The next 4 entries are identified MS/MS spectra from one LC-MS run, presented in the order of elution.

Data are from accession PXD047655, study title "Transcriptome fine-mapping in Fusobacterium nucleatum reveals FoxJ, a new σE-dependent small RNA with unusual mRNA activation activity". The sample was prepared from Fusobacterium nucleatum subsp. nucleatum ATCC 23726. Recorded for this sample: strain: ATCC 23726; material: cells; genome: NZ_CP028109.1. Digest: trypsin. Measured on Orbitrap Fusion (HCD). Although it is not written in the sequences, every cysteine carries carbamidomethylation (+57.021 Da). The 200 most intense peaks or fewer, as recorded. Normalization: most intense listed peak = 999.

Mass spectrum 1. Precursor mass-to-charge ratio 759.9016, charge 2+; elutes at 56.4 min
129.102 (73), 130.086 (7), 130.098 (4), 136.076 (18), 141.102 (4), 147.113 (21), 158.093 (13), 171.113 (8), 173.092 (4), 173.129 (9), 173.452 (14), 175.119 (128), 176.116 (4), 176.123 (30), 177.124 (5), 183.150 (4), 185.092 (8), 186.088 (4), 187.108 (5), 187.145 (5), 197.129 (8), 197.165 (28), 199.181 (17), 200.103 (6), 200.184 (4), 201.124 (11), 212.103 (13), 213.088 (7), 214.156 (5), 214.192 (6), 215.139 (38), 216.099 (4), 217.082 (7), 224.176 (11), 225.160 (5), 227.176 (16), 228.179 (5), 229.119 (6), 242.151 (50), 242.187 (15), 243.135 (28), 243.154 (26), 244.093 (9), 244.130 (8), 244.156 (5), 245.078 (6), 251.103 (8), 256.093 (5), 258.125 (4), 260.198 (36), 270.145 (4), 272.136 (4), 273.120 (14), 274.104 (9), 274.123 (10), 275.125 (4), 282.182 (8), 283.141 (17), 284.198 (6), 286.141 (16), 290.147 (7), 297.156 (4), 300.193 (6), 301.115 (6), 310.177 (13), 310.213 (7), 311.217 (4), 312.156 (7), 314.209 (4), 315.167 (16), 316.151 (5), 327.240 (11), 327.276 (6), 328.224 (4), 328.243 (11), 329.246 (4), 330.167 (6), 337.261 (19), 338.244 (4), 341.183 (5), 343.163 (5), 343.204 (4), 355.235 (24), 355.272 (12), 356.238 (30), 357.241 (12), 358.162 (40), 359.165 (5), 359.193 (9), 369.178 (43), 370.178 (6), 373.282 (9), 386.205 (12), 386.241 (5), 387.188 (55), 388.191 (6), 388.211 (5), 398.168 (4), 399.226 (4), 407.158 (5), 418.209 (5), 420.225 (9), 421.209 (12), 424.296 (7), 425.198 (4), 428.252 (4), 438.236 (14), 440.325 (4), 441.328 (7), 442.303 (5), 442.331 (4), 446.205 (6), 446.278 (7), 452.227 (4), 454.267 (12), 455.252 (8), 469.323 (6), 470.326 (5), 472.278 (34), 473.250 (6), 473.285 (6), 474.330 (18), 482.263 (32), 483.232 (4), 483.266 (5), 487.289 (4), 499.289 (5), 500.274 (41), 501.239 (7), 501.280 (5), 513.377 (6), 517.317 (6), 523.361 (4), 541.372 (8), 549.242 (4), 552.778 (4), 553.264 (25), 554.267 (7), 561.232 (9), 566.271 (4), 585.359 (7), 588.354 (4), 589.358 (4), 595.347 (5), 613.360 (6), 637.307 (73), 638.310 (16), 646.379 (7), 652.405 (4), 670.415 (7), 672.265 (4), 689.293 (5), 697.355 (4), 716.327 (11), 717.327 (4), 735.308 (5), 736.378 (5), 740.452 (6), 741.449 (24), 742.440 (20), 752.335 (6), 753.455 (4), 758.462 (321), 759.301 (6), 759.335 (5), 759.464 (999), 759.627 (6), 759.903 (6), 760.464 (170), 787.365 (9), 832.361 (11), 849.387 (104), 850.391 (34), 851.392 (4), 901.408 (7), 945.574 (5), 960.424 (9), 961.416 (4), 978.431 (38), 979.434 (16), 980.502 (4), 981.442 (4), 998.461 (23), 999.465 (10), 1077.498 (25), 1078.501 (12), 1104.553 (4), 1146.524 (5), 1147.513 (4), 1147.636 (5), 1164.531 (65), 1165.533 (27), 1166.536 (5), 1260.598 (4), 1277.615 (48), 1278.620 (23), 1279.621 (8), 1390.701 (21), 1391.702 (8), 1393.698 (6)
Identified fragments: 136.076: Imm-Y | 158.093: y1-NH3 | 175.119: y1 | 176.123: y1 isotope | 177.124: y1 2nd isotope | 214.192: a2 | 224.176: b2-H2O | 225.160: b2-NH3 | 242.187: b2 | 272.136: y2-NH3 | 282.182: internal-LSV-H2O | 300.193: internal-LSV | 301.115: internal-DAN | 314.209: internal-LLS | 316.151: internal-SVE | 327.276: a3 | 337.261: b3-H2O | 338.244: b3-NH3 | 355.272: b3 | 398.168: internal-PDAN | 424.296: b4-H2O | 425.198: y7++ | 442.303: b4 | 452.227: y3 | 513.377: a5 | 523.361: b5-H2O | 541.372: b5 | 549.242: y4-NH3 | 561.232: internal-PDANY | 566.271: y4 | 637.307: y5 | 638.310: y5 isotope | 652.405: b6-H2O | 670.415: b6 | 735.308: y6-NH3 | 752.335: y6 | 759.903: p++ | 832.361: y7-NH3 | 849.387: y7 | 850.391: y7 isotope | 851.392: y7 2nd isotope | 960.424: y8-H2O | 978.431: y8 | 979.434: y8 isotope | 1077.498: y9 | 1078.501: y9 isotope | 1146.524: y10-H2O | 1147.513: y10-NH3 | 1164.531: y10 | 1165.533: y10 isotope | 1166.536: y10 2nd isotope | 1260.598: y11-NH3 | 1277.615: y11 | 1278.620: y11 isotope | 1279.621: y11 2nd isotope | 1390.701: y12 | 1391.702: y12 isotope
Rank 1: KLLSVEPDANYNR, probability 0.99

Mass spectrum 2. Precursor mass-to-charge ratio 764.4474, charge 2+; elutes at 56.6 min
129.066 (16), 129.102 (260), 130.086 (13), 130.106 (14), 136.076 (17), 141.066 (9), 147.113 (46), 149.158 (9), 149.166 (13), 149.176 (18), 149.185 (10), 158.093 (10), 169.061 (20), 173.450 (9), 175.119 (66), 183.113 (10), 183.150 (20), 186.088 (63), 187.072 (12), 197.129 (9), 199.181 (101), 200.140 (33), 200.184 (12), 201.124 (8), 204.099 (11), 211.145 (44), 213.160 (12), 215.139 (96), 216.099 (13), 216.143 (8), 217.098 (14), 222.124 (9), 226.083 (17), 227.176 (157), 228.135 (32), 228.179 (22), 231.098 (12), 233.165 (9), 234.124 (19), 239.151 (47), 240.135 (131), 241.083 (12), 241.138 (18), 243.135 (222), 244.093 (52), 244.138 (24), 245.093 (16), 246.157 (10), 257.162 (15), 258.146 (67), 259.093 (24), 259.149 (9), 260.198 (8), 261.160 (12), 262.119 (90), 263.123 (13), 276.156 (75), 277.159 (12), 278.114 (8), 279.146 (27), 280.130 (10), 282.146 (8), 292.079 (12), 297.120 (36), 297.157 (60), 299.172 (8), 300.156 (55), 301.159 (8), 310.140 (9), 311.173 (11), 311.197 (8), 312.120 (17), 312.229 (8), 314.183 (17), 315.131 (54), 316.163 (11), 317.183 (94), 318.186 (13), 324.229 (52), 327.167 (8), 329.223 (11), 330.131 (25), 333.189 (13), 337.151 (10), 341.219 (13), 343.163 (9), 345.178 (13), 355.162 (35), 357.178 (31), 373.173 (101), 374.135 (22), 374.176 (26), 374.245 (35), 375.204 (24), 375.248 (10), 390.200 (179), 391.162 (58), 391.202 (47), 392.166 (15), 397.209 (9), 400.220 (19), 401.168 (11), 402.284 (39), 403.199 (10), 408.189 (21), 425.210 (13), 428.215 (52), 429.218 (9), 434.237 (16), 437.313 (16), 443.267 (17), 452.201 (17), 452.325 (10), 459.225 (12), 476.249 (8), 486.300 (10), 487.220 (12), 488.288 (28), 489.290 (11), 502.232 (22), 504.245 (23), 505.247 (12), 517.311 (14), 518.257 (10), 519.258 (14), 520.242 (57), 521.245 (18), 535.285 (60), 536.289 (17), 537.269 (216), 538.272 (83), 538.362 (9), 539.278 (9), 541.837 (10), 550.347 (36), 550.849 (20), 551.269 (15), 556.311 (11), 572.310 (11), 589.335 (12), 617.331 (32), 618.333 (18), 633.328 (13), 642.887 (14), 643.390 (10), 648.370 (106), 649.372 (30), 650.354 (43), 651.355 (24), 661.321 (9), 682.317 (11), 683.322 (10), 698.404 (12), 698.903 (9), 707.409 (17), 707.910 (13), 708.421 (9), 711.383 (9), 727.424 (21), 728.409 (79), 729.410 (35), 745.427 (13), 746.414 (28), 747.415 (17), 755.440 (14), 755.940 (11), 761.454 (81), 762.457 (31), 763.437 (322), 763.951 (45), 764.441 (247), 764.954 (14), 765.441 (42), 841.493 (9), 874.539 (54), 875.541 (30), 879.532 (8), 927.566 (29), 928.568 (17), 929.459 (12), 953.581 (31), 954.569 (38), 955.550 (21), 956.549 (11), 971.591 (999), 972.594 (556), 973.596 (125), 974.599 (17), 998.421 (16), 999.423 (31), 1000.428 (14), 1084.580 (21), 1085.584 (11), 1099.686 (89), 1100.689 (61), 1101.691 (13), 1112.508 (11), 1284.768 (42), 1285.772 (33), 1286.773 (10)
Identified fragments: 158.093: y1-NH3 | 175.119: y1 | 215.139: a2 | 216.143: a2 isotope | 243.135: b2 | 244.138: b2 isotope | 246.157: y2 | 282.146: b3-H2O | 297.120: internal-EGQ-H2O | 300.156: b3 | 301.159: b3 isotope | 314.183: internal-GQK | 315.131: internal-EGQ | 316.163: y3-NH3 | 324.229: internal-PLI | 333.189: y3 | 400.220: a4 | 428.215: b4 | 429.218: b4 isotope | 434.237: y4 | 437.313: internal-PLII | 452.325: internal-KPLI | 486.300: y9++ | 518.257: y5-NH3 | 519.258: y5-NH3 isotope | 535.285: y5 | 536.289: y5 isotope | 538.362: internal-PLIIT | 541.837: y10-NH3++ | 550.347: y10++ | 550.849: y10++ isotope | 556.311: b5 | 642.887: y12++ | 643.390: y12++ isotope | 648.370: y6 | 649.372: y6 isotope | 698.404: y13-H2O++ | 698.903: y13-H2O++ isotope | 707.409: y13++ | 707.910: y13++ isotope | 755.440: p-NH3++ | 755.940: p-NH3++ isotope | 761.454: y7 | 762.457: y7 isotope | 763.951: p++ | 874.539: y8 | 875.541: y8 isotope | 879.532: b8 | 953.581: y9-H2O | 954.569: y9-NH3 | 971.591: y9 | 972.594: y9 isotope | 973.596: y9 2nd isotope | 974.599: y9 3rd isotope | 1099.686: y10 | 1100.689: y10 isotope | 1101.691: y10 2nd isotope | 1284.768: y12 | 1285.772: y12 isotope | 1286.773: y12 2nd isotope
Rank 1: IEGQKPLIITTSAR as its M+1 isotope, probability 0.99

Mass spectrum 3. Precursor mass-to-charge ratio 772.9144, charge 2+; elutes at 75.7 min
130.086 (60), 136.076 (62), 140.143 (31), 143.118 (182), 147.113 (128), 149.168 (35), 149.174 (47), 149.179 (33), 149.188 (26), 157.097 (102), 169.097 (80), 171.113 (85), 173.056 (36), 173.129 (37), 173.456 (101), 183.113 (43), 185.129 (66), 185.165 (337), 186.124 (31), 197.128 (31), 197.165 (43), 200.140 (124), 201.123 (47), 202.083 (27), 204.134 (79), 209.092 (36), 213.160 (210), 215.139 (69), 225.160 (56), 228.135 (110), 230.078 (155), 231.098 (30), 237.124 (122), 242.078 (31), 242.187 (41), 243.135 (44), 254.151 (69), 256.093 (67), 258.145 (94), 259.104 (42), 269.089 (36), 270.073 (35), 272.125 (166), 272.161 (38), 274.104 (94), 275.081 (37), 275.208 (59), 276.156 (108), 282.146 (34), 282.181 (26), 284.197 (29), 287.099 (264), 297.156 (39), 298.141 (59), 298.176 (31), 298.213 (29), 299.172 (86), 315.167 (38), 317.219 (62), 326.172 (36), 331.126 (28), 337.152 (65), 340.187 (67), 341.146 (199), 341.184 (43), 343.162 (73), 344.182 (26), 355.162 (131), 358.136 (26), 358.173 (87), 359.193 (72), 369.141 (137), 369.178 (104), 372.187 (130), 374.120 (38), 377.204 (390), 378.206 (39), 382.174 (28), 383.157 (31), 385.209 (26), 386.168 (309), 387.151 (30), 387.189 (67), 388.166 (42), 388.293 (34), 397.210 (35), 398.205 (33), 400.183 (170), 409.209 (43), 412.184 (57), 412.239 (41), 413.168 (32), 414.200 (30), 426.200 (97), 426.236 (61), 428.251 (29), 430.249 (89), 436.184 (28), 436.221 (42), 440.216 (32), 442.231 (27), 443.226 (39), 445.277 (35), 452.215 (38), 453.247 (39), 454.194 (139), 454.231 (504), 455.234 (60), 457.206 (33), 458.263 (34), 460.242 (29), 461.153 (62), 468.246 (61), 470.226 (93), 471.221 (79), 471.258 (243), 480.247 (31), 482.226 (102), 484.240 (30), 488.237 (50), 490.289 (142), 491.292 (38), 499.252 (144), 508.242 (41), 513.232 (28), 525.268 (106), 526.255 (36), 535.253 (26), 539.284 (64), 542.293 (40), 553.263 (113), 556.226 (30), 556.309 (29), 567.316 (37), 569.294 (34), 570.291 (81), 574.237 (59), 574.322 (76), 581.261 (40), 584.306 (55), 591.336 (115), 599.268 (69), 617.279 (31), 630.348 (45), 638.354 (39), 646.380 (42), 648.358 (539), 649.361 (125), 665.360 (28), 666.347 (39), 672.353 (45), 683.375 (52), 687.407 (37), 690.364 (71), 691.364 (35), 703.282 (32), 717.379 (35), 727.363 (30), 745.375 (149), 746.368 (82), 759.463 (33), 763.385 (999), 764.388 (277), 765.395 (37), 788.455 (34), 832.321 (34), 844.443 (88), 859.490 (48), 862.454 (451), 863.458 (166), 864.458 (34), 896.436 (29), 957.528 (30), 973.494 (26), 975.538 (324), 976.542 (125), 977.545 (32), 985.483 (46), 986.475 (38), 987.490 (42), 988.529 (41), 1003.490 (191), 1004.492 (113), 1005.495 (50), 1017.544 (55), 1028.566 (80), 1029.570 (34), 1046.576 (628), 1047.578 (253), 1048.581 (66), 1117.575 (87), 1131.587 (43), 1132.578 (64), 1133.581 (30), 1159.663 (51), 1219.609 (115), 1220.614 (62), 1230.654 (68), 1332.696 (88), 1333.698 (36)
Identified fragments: 130.086: y1-NH3 | 147.113: y1 | 157.097: b2 | 173.056: internal-GD | 185.129: internal-IA | 185.165: internal-LV-CO | 197.128: internal-TL-H2O | 200.140: internal-NI-CO | 202.083: internal-DN-CO | 213.160: internal-LV | 215.139: internal-TL | 228.135: internal-NI | 230.078: internal-DN | 231.098: internal-TE | 254.151: internal-GTL-H2O | 256.093: internal-N(deam)GT-H2O | 258.145: y2-H2O | 272.125: b3 | 272.161: internal-GTL | 274.104: internal-N(deam)GT | 276.156: y2 | 284.197: internal-ALV | 287.099: internal-GDN | 298.213: internal-IAL | 299.172: internal-NIA | 326.172: internal-LTE-H2O | 343.162: internal-DNI | 344.182: internal-LTE | 358.173: a4 | 359.193: y3-H2O | 369.141: b4-NH3 | 377.204: y3 | 378.206: y3 isotope | 385.209: internal-LVN(deam)G | 386.168: b4 | 387.189: internal-N(deam)GTL | 400.183: internal-GDNI | 414.200: internal-DNIA | 471.258: a5 | 482.226: b5-NH3 | 490.289: y4 | 491.292: y4 isotope | 499.252: b5 | 542.293: a6 | 553.263: b6-NH3 | 570.291: b6 | 591.336: y5 | 630.348: y6-H2O | 648.358: y6 | 649.361: y6 isotope | 665.360: b7-H2O | 666.347: b7-NH3 | 683.375: b7 | 745.375: y7-H2O | 763.385: y7 | 764.388: y7 isotope | 765.395: y7 2nd isotope | 844.443: y8-H2O | 862.454: y8 | 863.458: y8 isotope | 864.458: y8 2nd isotope | 957.528: y9-H2O | 975.538: y9 | 976.542: y9 isotope | 977.545: y9 2nd isotope | 1028.566: y10-H2O | 1029.570: y10-H2O isotope | 1046.576: y10 | 1047.578: y10 isotope | 1048.581: y10 2nd isotope | 1159.663: y11
Rank 1: VGDNIALVN(deam)GTLTEK, probability 0.99

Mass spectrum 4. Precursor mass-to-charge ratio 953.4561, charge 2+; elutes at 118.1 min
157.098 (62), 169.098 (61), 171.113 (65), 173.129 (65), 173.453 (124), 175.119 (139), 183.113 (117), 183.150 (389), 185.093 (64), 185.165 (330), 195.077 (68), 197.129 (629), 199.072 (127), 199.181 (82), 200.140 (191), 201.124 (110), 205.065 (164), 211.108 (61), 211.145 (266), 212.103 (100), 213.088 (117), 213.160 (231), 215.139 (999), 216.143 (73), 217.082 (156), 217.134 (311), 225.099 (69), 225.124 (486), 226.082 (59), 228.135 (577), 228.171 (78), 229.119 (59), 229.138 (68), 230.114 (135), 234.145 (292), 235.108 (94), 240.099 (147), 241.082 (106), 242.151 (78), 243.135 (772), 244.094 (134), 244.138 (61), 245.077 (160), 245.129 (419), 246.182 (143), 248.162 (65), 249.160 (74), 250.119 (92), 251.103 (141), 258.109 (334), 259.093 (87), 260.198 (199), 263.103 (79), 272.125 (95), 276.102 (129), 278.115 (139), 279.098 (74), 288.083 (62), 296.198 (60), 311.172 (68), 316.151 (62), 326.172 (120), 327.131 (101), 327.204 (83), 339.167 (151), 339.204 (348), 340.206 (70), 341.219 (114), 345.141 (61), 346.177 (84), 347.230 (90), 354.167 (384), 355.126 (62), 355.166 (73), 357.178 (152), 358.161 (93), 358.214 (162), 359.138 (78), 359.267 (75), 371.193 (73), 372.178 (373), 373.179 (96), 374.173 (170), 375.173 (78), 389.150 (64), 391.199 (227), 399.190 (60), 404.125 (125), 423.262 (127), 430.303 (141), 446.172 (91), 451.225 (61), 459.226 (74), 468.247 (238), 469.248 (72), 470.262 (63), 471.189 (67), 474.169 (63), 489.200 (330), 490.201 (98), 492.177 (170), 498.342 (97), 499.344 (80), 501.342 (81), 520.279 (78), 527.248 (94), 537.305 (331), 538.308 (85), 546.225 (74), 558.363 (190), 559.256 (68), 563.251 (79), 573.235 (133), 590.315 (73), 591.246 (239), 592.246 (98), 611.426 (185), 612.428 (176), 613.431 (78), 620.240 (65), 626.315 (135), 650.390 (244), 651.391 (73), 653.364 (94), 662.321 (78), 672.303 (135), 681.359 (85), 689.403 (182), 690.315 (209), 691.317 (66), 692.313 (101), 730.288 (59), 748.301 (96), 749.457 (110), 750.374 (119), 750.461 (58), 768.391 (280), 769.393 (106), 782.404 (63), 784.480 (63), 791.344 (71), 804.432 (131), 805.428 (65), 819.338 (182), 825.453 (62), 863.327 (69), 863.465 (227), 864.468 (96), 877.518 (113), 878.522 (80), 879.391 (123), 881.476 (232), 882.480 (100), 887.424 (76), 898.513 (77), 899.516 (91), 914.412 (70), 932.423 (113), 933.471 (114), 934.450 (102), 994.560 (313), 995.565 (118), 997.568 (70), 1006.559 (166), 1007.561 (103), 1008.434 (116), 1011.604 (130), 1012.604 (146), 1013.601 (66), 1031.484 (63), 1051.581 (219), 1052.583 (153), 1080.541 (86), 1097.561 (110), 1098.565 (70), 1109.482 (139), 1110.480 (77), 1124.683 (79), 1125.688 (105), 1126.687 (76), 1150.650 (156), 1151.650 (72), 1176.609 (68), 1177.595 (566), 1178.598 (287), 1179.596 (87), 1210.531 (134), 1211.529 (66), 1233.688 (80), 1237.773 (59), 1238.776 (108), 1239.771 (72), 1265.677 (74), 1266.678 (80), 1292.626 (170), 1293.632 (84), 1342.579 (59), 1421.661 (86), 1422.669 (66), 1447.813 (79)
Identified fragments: 215.139: a2 | 216.143: a2 isotope | 225.124: b2-H2O | 228.171: y2-H2O | 243.135: b2 | 244.138: b2 isotope | 246.182: y2 | 354.167: b3-H2O | 358.161: internal-LED | 359.267: y3 | 372.178: b3 | 373.179: b3 isotope | 374.173: internal-PFE | 375.173: internal-PFE isotope | 430.303: y4 | 489.200: internal-EDPF | 490.201: internal-EDPF isotope | 501.342: y5 | 558.363: y6 | 620.240: internal-PFEN(deam)M | 689.403: y7 | 804.432: y8 | 805.428: y8 isotope | 933.471: y9 | 1080.541: y10 | 1177.595: y11 | 1178.598: y11 isotope | 1179.596: y11 2nd isotope | 1292.626: y12 | 1293.632: y12 isotope | 1421.661: y13 | 1422.669: y13 isotope
Rank 1: EIELEDPFEN(deam)MGAALVK, probability 0.99